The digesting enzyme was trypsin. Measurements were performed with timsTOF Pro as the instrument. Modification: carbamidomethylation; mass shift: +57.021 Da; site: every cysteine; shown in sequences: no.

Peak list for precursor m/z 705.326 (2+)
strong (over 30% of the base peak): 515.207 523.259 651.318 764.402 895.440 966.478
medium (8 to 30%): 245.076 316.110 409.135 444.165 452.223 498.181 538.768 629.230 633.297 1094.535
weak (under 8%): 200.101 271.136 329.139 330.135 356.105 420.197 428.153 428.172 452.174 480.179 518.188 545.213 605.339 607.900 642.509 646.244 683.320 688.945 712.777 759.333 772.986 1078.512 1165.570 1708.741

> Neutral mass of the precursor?
1408.637 Da. Working: subtract the proton mass 1.00728 from the m/z, then multiply by 2.

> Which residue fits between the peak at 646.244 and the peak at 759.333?
The interval measures 113.089 and matches leucine or isoleucine (L/I), residue mass 113.084.

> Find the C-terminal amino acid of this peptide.
R (arginine).

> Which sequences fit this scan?
* DEAQAMIQAGYGR, secure, 99%

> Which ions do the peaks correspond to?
{"764.40": "y7+", "895.44": "y8+", "966.48": "y9+", "651.32": "y6+", "523.26": "y5+", "515.21": "b5+", "452.22": "y4+", "1094.54": "y10+", "316.11": "b3+", "245.08": "b2+", "498.18": "b5-NH3+", "759.33": "b7+", "1165.57": "y11+", "200.10": "int(AQ)", "646.24": "b6+", "271.14": "int(AQA)"}

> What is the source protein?
Complement component 4 (A0A8C7U7L7, Oncorhynchus mykiss), residues 980 to 992; number of other genes with the same peptide: 4.

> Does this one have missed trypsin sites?
Count: 0.

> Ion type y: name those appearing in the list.
y4, y5, y6, y7, y8, y9, y10 and y11.

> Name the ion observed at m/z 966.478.
The peak at m/z 966.478 is assigned to y9+, which represents the last 9 residues (AMIQAGYGR), charge 1+.